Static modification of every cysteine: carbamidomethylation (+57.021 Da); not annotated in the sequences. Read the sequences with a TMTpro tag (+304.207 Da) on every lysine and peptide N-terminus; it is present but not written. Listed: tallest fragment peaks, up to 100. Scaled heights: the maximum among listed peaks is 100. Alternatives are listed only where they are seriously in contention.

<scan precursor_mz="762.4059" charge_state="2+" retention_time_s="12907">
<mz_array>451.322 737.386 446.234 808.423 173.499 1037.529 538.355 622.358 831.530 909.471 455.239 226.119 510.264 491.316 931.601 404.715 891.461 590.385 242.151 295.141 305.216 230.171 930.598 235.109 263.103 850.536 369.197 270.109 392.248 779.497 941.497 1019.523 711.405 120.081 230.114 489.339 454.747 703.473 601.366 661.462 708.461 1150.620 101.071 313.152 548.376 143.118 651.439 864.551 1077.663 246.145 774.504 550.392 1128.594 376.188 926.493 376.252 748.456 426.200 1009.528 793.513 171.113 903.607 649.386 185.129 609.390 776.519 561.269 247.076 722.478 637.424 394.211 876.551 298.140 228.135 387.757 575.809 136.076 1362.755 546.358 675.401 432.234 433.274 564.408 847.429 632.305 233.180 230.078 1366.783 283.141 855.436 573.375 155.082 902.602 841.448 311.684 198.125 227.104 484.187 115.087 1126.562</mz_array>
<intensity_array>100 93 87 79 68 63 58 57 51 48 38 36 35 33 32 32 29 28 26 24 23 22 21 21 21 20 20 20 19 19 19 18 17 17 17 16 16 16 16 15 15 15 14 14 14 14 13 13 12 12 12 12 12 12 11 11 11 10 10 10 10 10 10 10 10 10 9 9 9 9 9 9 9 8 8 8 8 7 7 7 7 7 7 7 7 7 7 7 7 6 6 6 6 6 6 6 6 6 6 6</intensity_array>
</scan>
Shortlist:
1. SVMDATQIAGLN, very strong
Chemical formula: C58[13C]7H111N15[15N]2O22S
Monoisotopic mass: 1522.7986 Da
Share of listed intensity explained: 28%
Cleavages seen: 9 of 11
Protein match: Heat shock 70 kDa protein 4 (Hspa4, Q61316)
Location: 155-166
Neutral mass: 1522.797 Da
Order not fixed by the main ion series: A9-G10, L11-N12
Fragment assignments:
101.071 → Imm-Q
228.135 → y2-H2O
242.151 → internal IAG
246.145 → y2
305.216 → intact tag
392.248 → b1
491.316 → b2
622.358 → b3
737.386 → b4
808.423 → b5
891.461 → b6-H2O
909.471 → b6
1009.528 → a7
1019.523 → b7-H2O
1037.529 → b7
1150.620 → b8

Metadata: The sample material stems from Mus musculus. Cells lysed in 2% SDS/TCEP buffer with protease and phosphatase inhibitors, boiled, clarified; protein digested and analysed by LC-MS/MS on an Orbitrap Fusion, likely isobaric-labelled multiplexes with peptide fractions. Cleavage enzyme: trypsin. Instrument = Orbitrap Fusion; fragmentation = HCD.